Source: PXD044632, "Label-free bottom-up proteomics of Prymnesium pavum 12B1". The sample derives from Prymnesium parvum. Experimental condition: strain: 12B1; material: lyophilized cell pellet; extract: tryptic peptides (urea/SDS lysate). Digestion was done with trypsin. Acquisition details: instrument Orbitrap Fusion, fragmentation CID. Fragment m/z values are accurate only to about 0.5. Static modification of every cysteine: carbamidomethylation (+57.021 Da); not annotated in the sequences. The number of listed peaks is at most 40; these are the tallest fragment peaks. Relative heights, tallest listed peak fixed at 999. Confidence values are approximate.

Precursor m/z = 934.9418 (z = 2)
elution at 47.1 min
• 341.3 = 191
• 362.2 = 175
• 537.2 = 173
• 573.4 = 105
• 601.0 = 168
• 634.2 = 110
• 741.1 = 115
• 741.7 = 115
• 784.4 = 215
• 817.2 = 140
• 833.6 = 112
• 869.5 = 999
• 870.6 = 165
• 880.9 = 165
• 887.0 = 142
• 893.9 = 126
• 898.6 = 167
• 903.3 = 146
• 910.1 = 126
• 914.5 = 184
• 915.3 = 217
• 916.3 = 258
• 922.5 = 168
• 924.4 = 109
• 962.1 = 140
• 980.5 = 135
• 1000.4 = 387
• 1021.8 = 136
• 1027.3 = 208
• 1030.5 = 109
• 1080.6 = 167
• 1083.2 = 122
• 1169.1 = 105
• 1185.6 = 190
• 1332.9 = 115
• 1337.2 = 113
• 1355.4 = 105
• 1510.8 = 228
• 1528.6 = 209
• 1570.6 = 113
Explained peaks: y3+ 341.3, y9+ 869.5, y11+ 1027.3, y13+ 1185.6, b11+ 1000.4, b17+ 1528.6, y10-H2O+ 922.5, y17-NH3+ 1570.6, b6-H2O+ 537.2, b17-H2O+ 1510.8, y9+ isotope 870.6
Proposed peptides:
* APLSDAEASSAPSDSAAPPK (prob. 60%)
Measured neutral mass: 1867.869 Da